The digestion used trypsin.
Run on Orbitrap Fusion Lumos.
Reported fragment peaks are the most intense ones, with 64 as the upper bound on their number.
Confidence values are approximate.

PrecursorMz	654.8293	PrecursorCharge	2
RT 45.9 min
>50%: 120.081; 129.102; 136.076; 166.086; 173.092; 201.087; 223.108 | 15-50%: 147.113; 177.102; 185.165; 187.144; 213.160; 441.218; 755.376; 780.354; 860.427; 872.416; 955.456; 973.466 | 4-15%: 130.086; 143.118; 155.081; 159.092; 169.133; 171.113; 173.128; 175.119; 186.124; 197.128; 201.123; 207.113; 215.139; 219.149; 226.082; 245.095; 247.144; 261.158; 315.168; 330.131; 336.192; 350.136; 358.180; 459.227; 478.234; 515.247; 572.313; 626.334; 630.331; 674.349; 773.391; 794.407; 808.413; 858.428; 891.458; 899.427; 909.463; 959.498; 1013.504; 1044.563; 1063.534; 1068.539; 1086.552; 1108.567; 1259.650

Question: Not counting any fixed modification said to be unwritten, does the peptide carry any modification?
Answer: Yes. What should be reported: oxidation on M7.

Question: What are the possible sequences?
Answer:
- AEEGKPM[Oxidation]LTIGF	confident

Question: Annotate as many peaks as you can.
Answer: y_1 166.086, y_2 223.108, y_3 336.192, y_7 794.407, y_10 1108.567, b_2 201.087, b_3 330.131, b_5 515.247, b_8 872.416, b_9 973.466, b_10 1086.552, b_9-CH4SO 909.463, b_9-H2O 955.456, b_9-H2O^2 478.234, b_10-H2O 1068.539, a_2 173.092, internal-EGK 315.168, internal-PM[Oxidation]L 358.180, internal-PM[Oxidation]LT 459.227, internal-PM[Oxidation]LTI 572.313, F immonium 120.081

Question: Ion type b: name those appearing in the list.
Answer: b2, b3, b5, b8, b9 and b10.

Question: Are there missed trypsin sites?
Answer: There are none.

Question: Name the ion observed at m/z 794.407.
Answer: Ion: y_7. m/z: 794.407. Corresponds to the last 7 residues (PMLTIGF), charge 1+.